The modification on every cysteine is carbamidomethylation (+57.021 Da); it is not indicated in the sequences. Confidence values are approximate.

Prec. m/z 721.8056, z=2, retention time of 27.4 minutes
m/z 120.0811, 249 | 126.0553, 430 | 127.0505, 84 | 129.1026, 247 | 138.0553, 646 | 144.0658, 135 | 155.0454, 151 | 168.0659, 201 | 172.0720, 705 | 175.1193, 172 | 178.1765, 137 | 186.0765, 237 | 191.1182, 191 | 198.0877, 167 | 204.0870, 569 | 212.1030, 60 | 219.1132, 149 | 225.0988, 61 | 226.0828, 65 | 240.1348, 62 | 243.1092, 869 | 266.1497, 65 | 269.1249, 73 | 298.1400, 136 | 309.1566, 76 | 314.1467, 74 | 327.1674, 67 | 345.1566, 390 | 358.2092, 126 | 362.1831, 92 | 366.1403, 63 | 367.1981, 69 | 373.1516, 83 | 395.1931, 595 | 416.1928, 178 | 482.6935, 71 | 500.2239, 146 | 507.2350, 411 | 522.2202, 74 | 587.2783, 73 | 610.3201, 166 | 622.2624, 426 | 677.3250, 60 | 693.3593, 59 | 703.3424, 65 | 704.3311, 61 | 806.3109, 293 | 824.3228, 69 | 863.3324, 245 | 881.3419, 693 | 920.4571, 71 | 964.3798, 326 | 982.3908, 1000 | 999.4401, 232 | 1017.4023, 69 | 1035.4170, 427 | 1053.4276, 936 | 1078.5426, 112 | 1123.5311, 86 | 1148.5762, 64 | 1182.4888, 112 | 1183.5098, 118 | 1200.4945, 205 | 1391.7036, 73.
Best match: GNAFATGSDDATCR
Certainty: confident
Chemical formula: C56H87N19O24S; Calculated mass: 1441.5892 Da; Share of listed intensity explained: 55%; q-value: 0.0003; Precursor neutral mass: 1441.597 Da; Order not fixed by the main ion series: G1-N2, S8-D9, A11-C13
Annotation: 120.0811 = immonium F, 155.0454 = b2-17, 172.0720 = b2, 175.1193 = y1, 191.1182 = internal AF-28, 219.1132 = internal AF, 225.0988 = b3-18, 226.0828 = b3-17, 243.1092 = b3, 373.1516 = b4-17, 482.6935 = y9-18^2+, 507.2350 = y4, 622.2624 = y5, 806.3109 = y7-18, 824.3228 = y7, 863.3324 = y8-18, 881.3419 = y8, 964.3798 = y9-18, 982.3908 = y9, 1035.4170 = y10-18, 1053.4276 = y10, 1182.4888 = y11-18, 1200.4945 = y11

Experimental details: Sample conditions: organism: Mus musculus; material: brain; treatment: sialidase. The protease here was trypsin. Fragment spectra were generated by HCD and measured on Orbitrap Fusion Lumos.